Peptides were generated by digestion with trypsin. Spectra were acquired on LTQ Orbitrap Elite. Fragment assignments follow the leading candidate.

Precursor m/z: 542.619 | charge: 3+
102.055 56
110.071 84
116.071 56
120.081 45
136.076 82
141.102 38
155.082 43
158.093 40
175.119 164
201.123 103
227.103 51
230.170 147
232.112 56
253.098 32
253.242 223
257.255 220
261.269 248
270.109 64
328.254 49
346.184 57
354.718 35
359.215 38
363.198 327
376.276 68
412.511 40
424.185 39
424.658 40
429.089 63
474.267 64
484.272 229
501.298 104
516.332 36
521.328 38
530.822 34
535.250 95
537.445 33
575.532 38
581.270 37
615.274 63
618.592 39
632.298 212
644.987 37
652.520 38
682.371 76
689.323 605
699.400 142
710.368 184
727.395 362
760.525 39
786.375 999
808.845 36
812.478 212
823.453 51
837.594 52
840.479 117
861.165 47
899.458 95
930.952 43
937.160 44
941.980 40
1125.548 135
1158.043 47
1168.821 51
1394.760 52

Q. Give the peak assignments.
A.
mz,ion
175.119,y1
363.198,y3
535.250,y5
632.298,y6
689.323,y7
786.375,y8
899.458,y9
1125.548,y11
501.298,b2
727.395,b4
840.479,b5
158.093,y1-NH3
615.274,y6-NH3
484.272,b2-NH3
710.368,b4-NH3
823.453,b5-NH3
699.400,a4
812.478,a5
155.082,internal PG
227.103,internal PE
270.109,internal PGD
424.185,internal PGPGD
102.055,E immonium
230.170,whole tag

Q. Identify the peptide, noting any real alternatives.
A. [TMT6plex]-RDPELPGPGDSTR (prob. 0.99)

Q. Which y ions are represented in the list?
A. y1, y3, y5, y6, y7, y8, y9 and y11.

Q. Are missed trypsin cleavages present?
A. 1 skipped, after R1.

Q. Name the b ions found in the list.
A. b2, b4 and b5.